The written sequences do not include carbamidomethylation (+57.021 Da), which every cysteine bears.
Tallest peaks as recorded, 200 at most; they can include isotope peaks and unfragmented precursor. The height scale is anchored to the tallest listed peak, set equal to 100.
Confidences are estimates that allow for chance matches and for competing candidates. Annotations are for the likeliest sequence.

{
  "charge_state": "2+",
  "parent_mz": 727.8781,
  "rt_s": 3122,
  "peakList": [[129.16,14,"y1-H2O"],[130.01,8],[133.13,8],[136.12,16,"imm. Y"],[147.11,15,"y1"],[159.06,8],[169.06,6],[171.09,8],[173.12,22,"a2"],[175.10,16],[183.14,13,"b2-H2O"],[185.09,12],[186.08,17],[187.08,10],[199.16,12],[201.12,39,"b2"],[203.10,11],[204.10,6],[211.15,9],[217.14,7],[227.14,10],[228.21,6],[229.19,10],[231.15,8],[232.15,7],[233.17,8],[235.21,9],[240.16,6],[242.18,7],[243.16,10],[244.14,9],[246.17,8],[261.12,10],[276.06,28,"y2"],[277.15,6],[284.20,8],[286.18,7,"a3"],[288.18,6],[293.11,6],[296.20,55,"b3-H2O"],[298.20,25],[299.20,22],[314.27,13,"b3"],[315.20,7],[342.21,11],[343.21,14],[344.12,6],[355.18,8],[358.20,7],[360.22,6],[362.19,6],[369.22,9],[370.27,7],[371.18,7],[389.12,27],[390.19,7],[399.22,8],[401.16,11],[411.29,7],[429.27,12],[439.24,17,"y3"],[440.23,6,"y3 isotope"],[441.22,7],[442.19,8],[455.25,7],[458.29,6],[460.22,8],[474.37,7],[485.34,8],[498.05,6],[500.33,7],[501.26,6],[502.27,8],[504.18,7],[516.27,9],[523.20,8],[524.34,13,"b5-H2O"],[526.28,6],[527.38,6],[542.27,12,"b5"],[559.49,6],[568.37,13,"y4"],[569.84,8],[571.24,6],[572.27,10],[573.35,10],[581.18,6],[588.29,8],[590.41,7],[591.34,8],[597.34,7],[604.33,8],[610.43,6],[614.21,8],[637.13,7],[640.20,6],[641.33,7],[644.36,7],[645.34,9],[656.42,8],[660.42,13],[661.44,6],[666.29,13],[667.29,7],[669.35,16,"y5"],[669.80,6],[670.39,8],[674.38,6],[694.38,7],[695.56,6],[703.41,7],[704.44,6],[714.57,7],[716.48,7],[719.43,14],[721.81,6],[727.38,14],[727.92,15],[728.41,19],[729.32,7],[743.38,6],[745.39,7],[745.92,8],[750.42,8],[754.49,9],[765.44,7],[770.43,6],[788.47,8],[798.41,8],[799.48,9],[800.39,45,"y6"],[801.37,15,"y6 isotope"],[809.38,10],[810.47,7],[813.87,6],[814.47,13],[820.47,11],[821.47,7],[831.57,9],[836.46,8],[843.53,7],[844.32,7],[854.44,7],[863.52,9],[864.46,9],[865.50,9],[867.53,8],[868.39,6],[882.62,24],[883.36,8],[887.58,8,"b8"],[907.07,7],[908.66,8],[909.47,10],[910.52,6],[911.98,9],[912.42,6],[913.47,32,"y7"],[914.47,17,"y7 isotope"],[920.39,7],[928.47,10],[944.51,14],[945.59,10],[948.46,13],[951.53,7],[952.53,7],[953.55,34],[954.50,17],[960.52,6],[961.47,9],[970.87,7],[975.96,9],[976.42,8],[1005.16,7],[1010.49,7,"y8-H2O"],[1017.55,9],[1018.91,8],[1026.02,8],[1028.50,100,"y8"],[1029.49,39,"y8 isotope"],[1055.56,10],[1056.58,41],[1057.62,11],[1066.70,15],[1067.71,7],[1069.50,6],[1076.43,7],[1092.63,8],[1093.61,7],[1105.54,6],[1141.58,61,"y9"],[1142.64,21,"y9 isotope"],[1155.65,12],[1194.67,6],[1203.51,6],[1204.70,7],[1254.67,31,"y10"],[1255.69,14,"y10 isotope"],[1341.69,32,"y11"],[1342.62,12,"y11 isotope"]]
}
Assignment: ISLLDIMTEYEK [0.99]
Mass error: +2.9 ppm; Bonds covered: 11 of 11; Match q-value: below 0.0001; Protein's organism: Nitrosopumilus maritimus; Residues whose order the peaks leave open: none

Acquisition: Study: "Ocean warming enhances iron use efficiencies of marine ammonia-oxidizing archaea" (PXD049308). The biological material was derived from Nitrosopumilus maritimus SCM1. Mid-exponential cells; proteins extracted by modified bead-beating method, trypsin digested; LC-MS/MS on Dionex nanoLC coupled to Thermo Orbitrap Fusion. Sample conditions: strain: SCM1; material: whole cells; medium: trace metal clean medium with 1 mM ammonia. Protein cleavage by trypsin. Note that the instrument was Orbitrap Fusion. Fragments were measured at unit resolution, so match them within 0.5 m/z.